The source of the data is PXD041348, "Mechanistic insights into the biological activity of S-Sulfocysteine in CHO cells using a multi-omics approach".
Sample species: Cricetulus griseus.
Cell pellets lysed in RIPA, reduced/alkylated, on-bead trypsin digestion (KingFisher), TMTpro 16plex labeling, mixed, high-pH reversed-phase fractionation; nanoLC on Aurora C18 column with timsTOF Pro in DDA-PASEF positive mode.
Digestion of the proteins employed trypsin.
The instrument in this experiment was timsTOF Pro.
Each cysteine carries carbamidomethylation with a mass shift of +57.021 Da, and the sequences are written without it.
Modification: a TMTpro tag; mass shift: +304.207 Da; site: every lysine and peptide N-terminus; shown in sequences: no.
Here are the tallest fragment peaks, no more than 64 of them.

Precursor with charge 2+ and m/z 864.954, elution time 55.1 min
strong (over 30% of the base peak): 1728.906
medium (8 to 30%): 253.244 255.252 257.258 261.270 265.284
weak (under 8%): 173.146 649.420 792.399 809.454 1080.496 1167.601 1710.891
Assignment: AADETQCPTK 0.90
From protein: DNA ligase (Lig3, G3GTU1); Location: 928-937; Species: Cricetulus griseus; Neutral mass: 1727.893 Da; Residues whose order the peaks leave open: A1-D3, E4-T5, P8-K10
Fragment annotation:
649.42: y3
792.40: b5
809.45: y4
1080.50: b7
1167.60: y7
1728.91: p